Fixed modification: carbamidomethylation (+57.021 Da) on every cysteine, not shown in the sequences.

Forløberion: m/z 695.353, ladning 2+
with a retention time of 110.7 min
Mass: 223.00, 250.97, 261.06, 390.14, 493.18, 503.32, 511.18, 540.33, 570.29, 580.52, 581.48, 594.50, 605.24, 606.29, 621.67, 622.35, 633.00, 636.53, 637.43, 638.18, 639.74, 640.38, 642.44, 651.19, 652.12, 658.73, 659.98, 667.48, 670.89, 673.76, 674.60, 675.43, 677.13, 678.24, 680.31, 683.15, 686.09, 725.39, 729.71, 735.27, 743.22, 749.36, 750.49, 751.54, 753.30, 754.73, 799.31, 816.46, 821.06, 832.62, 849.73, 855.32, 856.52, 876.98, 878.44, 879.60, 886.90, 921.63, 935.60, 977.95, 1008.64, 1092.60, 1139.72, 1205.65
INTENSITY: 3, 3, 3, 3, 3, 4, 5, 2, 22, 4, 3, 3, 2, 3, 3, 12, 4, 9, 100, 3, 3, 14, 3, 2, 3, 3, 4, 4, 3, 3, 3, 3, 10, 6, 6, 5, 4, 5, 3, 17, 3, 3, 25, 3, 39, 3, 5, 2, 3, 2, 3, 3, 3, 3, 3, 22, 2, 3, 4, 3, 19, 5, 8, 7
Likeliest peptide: SYMEEIPELIR(+10), 0.99
Elemental formula: C55[13C]6H98N10[15N]4O20S | Calculated monoisotopic mass: 1388.6885 Da | Share of listed intensity explained: 66% | Protein match: Septation ring formation regulator EzrA (ezrA, A6QHQ1) | Location: 212-222 | Organism: Staphylococcus aureus | Observed mass: 1388.691 Da | Stretches of unproven order: S1-Y2, E8-L9
Ion assignments: 637.43 y5 | 753.30 b6 | 750.49 y6 | 570.29 y9++ | 879.60 y7 | 1008.64 y8 | 735.27 b6-H2O | 640.38 b5 | 622.35 b5-H2O | 1139.72 y9 | 1205.65 b10 | 1092.60 b9 | 725.39 a6 | 511.18 b4 | 751.54 y6 iso1 | 493.18 b4-H2O | 540.33 y4

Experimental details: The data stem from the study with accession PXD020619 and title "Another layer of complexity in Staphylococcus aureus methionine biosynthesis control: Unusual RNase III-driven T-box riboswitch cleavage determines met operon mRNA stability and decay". Taxonomy: Staphylococcus aureus subsp. aureus str. Newman. Enzymatic digestion was performed using trypsin. The technique used to fragment the peptides was CID. Fragment tolerance: 0.5 m/z.